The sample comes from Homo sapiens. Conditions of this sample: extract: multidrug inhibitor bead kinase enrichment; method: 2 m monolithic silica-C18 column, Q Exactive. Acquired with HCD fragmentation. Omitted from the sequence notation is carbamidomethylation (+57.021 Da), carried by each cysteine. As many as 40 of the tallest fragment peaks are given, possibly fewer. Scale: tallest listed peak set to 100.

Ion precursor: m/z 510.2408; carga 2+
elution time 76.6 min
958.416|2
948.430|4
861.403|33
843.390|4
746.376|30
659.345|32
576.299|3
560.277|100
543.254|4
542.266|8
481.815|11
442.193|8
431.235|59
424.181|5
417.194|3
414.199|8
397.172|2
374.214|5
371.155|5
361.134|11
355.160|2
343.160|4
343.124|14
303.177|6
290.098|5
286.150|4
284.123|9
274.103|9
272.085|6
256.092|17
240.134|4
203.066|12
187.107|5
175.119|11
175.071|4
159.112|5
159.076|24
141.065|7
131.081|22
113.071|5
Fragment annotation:
mz,ion
175.119,y1+
303.177,y2+
374.214,y3+
431.235,y4+
560.277,y5+
659.345,y6+
746.376,y7+
861.403,y8+
948.430,y9+
159.076,b2+
274.103,b3+
361.134,b4+
286.150,y2-NH3+
542.266,y5-H2O+
543.254,y5-NH3+
843.390,y8-H2O+
141.065,b2-H2O+
256.092,b3-H2O+
343.124,b4-H2O+
442.193,b5-H2O+
131.081,a2+
159.112,int SV-CO
175.071,int SD-CO
187.107,int SV
203.066,int SD
272.085,int SDS-H2O
290.098,int SDS
Peptide call: ASDSVEGAQR (very high)
Modifications: none
Formula: C39H66N14O18
Monoisotopic mass: 1018.4680 Da
Precursor mass error: -0.9 ppm
Share of listed intensity explained: 88%
Backbone bonds with an ion: 9 of 9
Protein match: Nucleoside diphosphate kinase, mitochondrial (NME4, O00746)
Protein's organism: Homo sapiens
Residues the ladder does not order: none